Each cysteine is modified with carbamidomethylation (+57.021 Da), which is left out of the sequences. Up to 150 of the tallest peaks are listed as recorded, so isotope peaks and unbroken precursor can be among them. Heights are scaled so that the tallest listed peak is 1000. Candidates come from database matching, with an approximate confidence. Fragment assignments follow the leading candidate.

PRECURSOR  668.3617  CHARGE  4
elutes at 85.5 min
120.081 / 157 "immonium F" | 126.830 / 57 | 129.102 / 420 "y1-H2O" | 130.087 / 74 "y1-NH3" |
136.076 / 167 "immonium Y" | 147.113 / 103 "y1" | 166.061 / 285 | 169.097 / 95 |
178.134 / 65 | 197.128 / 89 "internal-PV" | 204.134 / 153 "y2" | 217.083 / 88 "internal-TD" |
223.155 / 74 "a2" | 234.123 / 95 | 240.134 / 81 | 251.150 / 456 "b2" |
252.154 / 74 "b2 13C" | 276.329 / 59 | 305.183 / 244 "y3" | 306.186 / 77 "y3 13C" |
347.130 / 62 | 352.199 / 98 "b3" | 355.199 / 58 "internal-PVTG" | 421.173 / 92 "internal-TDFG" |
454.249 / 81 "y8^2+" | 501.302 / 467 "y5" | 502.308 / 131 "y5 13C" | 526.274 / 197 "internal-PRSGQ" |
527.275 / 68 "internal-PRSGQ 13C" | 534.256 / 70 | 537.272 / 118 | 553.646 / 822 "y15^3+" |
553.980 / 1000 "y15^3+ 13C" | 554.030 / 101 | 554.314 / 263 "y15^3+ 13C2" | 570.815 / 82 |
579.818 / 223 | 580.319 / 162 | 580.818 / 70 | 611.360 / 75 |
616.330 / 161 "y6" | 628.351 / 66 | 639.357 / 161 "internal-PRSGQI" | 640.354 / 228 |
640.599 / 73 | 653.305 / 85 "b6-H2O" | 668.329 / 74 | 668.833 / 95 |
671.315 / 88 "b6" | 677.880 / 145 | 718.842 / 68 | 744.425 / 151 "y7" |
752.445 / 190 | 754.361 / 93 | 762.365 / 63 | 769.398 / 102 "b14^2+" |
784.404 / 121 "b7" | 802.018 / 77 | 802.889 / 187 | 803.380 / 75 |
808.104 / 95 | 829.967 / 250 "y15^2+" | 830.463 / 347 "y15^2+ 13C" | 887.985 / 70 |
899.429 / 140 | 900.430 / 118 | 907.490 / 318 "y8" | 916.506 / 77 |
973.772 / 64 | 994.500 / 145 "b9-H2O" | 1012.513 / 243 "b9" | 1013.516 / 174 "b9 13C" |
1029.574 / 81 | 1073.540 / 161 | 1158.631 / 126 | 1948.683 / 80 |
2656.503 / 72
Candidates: {"IHTDFGIIDPRSGQILYKDPVTGK": "almost certain"}
Chemical formula: C121H192N32O36; Calculated mass: 2669.4177 Da; Intensity explained: 65%; Cleavages seen: 13 of 23; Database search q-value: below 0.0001; From protein: Protein 4.1 homolog isoform X1 (LOC113494423, A0A7E5VJS5); Species: Trichoplusia ni; Precursor neutral mass: 2669.418 Da

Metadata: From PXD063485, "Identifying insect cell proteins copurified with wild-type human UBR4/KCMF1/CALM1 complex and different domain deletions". Sample from Trichoplusia ni. Sample conditions: strain: High Five cells; material: purified recombinant human UBR4/KCMF1/CALM1 complex with copurified insect proteins; extract: HisTrap affinity and size-exclusion purification. The proteins underwent trypsin digestion. Setup: Orbitrap Exploris 480, HCD.